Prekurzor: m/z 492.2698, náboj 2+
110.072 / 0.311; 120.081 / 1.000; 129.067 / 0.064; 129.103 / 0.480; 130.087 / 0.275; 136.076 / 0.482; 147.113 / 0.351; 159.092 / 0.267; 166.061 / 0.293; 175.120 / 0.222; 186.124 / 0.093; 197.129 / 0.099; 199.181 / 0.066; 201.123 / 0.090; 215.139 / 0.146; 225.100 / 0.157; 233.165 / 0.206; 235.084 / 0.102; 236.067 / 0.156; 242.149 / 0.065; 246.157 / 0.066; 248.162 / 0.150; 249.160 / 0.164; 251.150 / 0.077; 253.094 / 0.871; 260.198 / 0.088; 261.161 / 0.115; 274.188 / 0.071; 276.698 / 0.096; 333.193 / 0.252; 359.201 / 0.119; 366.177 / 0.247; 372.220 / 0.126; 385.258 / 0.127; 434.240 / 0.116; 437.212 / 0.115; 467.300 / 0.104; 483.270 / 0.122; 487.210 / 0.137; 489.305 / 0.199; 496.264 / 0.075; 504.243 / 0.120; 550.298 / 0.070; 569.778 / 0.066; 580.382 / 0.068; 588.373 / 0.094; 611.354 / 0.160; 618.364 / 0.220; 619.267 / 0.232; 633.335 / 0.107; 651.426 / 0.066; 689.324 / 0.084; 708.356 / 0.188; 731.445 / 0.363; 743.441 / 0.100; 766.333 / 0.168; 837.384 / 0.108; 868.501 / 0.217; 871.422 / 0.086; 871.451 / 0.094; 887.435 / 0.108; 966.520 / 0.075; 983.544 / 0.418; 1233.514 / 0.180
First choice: DHLALTWK
Estimated confidence: confident
Other candidates: n/a
Mods: none
Elemental formula: C46H70N12O12
Error: +1.5 ppm
Intensity explained: 38%
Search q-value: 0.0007
Precursor neutral mass: 982.525 Da
Residues the ladder does not order: none
Labelled peaks:
ion	m/z
imm. H	110.072
y1-H2O	129.103
y1-NH3	130.087
y1	147.113
imm. W	159.092
a2	225.100
b2-H2O	235.084
b2	253.094
y2	333.193
b3	366.177
y3	434.240
b4	437.212
b5	550.298
y5	618.364
b6-H2O	633.335
y6	731.445
y7	868.501

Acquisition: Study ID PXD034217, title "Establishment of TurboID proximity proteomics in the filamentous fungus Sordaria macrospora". The sample was taken from Sordaria macrospora. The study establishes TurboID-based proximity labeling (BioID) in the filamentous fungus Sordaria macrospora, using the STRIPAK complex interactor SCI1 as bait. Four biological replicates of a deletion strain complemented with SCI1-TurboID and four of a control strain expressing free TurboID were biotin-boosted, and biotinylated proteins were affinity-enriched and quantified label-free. The sample: material: mycelium; medium: Sordaria Westergaard's medium with 50 nM biotin and 40 mg/L arginine; time: 4 days growth; treatment: biotin boost 10 µM, 30 min; extract: biotin affinity purification (Strep-Tactin). Proteolysis: trypsin. Instrument = Q Exactive HF. The software merged each recognised isotope cluster into one peak at charge 1.